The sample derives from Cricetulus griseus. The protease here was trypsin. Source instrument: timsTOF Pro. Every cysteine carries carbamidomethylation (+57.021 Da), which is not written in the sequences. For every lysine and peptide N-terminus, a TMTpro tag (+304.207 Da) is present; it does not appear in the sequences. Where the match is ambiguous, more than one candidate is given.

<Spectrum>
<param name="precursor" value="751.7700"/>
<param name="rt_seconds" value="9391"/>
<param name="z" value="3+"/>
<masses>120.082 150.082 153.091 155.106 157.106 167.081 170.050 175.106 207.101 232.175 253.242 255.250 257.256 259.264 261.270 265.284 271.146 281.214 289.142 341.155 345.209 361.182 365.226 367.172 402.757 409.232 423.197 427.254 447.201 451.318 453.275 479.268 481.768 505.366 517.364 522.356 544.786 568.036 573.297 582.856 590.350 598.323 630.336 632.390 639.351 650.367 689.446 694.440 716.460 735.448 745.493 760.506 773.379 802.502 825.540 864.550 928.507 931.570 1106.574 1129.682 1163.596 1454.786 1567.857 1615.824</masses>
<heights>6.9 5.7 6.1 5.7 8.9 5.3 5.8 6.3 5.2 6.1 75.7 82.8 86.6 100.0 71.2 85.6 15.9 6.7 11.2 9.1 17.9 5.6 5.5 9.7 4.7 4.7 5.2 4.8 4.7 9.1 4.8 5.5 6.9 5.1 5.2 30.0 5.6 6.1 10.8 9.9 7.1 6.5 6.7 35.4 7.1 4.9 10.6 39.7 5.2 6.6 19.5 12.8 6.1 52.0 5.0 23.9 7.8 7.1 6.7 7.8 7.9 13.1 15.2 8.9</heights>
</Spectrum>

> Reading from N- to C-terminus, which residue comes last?
Residue: lysine (K).

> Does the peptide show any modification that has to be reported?
No, nothing to report.

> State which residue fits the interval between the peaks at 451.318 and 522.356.
Measured gap 71.038 versus residue mass 71.037: a match to alanine (A).

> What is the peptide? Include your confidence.
VLDLGCGSGLLGITAAK [secure]

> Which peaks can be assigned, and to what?
451.318 [y1 +K] | 522.356 [y2 +A] | 694.440 [y4 +TA] | 864.550 [y6 +GI] | 517.364 [b2 +VL] | 632.390 [b3 +D] | 802.502 [b5 +LG] | 1106.574 [b8 +CGS] | 1163.596 [b9 +G]

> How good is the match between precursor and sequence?
Calculated m/z: 751.7759; error: -7.9 ppm.

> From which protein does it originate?
Histidine protein methyltransferase 1 homolog (Mettl18, G3HYM4), residues 190 to 206.

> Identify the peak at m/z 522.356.
m/z 522.356: y2, the last 2 residues (AK), charge 1+.